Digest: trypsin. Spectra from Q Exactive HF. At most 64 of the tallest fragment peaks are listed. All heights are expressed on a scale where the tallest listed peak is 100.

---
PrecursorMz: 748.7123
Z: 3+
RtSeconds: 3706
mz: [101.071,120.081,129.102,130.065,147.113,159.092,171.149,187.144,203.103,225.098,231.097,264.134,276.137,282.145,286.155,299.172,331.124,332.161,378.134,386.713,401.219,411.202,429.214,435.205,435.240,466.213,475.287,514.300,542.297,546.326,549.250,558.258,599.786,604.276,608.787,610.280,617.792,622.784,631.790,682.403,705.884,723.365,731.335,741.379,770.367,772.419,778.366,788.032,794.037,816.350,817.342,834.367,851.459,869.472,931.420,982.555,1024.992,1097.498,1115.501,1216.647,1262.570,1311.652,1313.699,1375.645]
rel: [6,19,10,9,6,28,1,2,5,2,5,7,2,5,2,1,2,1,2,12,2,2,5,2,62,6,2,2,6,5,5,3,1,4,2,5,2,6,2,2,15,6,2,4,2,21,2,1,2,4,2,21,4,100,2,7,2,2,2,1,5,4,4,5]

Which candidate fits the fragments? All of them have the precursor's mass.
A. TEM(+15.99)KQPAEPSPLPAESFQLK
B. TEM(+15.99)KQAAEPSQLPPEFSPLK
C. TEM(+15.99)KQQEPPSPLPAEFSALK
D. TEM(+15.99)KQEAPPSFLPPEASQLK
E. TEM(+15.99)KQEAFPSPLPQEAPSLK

Final answer: D, TEM(+15.99)KQEAPPSFLPPEASQLK. b and y ions matched: 10 for A, 4 for B, 3 for C, 21 for D and 13 for E.

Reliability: almost certain, 99%
Peak assignments: 869.472 = y8, 435.240 = y8 2+, 834.367 = b7, 772.419 = y7, 120.081 = immonium F, 705.884 = y13 2+, 386.713 = y7 2+, 129.102 = y1-H2O, 264.134 = PPS-H2O internal, 982.555 = y9, 542.297 = PPSFL internal, 147.113 = y1, 101.071 = immonium Q, 466.213 = b8 2+, 622.784 = b11-H2O 2+, 1262.570 = b11, 231.097 = b2, 203.103 = a2, 429.214 = PPSF internal, 610.280 = PPEASQ internal, 1375.645 = b12, 549.250 = b10-H2O 2+, 546.326 = y5, 282.145 = PPS internal, 1313.699 = y12, 851.459 = y8-H2O, 1311.652 = b12-CH4SO, 816.350 = b7-H2O, 558.258 = b10 2+, 817.342 = b7-NH3, 378.134 = b3, 1115.501 = b10, 770.367 = b7-CH4SO, 631.790 = b11 2+, 276.137 = M(+15.99)K internal, 1097.498 = b10-H2O, 475.287 = y4, 931.420 = b8, 332.161 = PSF internal, 1216.647 = y11